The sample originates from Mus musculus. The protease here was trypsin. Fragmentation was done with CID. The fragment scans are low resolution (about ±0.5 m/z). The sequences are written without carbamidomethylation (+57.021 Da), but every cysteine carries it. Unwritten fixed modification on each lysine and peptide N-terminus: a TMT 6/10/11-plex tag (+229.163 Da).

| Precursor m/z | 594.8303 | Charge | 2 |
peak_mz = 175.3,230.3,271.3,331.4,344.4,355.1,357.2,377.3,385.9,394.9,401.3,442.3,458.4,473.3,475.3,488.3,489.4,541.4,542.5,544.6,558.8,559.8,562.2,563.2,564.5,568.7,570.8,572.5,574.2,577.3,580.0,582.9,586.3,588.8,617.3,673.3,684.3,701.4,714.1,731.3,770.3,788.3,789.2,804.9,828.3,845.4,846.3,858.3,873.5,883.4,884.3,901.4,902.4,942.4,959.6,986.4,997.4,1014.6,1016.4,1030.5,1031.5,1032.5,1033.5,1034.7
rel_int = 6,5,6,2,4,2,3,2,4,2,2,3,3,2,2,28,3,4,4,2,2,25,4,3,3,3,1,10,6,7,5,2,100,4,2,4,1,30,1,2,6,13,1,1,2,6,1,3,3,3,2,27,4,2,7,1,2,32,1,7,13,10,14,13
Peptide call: NNNESILR
Posterior probability: 0.99
Alternatives: none
Mods: only the fixed ones; Molecular formula: C46[13C]4H86N15[15N]O17; Monoisotopic mass: 1187.6461 Da; Error: -0.1 ppm; Share of listed intensity explained: 61%; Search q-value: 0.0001; Source protein: Microtubule-associated tumor suppressor candidate 2 homolog (Mtus2, Q3UHD3); Taxon: Mus musculus
Peak identities:
mz,ion
175.3,y1
271.3,y2-NH3
344.4,b1
458.4,b2
488.3,y4
489.4,y4 M+1
572.5,b3
586.3,prec-H2O^2+
617.3,y5
701.4,b4
731.3,y6
770.3,b5-H2O
788.3,b5
789.2,b5 M+1
845.4,y7
846.3,y7 M+1
873.5,a6
883.4,b6-H2O
901.4,b6
902.4,b6 M+1
1014.6,b7